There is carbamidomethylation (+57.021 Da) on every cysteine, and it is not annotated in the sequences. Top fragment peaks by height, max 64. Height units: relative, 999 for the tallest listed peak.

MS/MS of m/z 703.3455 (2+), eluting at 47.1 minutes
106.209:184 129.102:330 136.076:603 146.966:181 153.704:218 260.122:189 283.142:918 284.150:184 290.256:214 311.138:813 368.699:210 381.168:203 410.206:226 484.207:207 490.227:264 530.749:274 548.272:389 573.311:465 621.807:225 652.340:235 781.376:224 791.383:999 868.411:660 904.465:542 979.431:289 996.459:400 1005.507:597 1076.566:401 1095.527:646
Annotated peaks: {"129.102": "y1-H2O", "136.076": "imm(Y)", "283.142": "a2", "311.138": "b2", "410.206": "b3", "490.227": "y8-NH3++", "548.272": "y9++", "621.807": "y10++", "652.340": "y5", "781.376": "y6", "868.411": "y7", "979.431": "y8-NH3", "996.459": "y8", "1095.527": "y9"}
ID: YFVQSEADRYK [90%]
Modified residues: none; Mass error: +6.4 ppm; Share of listed intensity explained: 55%; Backbone bonds with an ion: 6 of 10; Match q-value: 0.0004; From protein: acylphosphatase (BATR1942_01425, A0ABM5LTS9); Species: Bacillus atrophaeus; Neutral mass: 1404.676 Da

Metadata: The analysed material came from Bacillus atrophaeus ATCC 9372. Spore proteins briefly migrated on SDS-PAGE, excised as a single band, trypsin digested, and analysed by LC-MS/MS on a Q Exactive HF. The sample: strain: ATCC 9372; material: spores; extract: SDS-PAGE single band, trypsin digest. The protease used was trypsin. Which instrument? Q Exactive HF.